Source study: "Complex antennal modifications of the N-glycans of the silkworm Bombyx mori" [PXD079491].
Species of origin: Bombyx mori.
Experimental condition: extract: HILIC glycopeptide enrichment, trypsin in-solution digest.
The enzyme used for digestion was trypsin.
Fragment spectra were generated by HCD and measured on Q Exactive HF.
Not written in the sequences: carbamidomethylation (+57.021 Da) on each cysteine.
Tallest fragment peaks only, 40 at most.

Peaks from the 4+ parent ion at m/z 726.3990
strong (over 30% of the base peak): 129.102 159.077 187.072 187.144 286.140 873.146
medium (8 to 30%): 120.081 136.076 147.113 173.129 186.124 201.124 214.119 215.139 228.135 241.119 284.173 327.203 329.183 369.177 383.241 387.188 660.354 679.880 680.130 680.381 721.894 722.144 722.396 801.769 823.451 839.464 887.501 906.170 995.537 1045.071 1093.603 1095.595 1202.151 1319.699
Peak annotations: {"147.113": "y1 +K", "284.173": "y2 +H", "383.241": "y3 +V", "1093.603": "y10", "1319.699": "y12 +PE", "660.354": "y12(2+)", "823.451": "y15(2+) +PTK", "887.501": "y16(2+) +K", "995.537": "y18(2+) +TD", "1045.071": "y19(2+) +V", "1095.595": "y20(2+) +T", "1202.151": "y22(2+) +NV", "801.769": "y22(3+)", "839.464": "y23(3+) +I", "873.146": "y24(3+) +T", "906.170": "y25(3+) +V", "679.880": "y25(4+)", "187.072": "b2 +DA", "286.140": "b3 +V", "387.188": "b4 +T", "129.102": "y1-18", "680.381": "y6-18", "369.177": "b4-18", "159.077": "a2", "721.894": "parent-18(4+)", "722.144": "parent-17(4+)", "173.129": "internal VT-28", "186.124": "internal NV-28", "187.144": "internal TI-28", "201.124": "internal VT", "214.119": "internal NV", "215.139": "internal TI", "228.135": "internal IN", "327.203": "internal INV", "329.183": "internal TIN", "680.130": "y25(4+) 13C", "722.396": "parent-17(4+) 13C"}
Possible sequences:
  DAVTINVTVTDKPTKPEGPIQISDVHK 99%
Modifications: none
Calculated monoisotopic mass: 2901.5448 Da
Mass error: +7.6 ppm
Bond coverage: 14 of 26
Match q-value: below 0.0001
Measured neutral mass: 2901.567 Da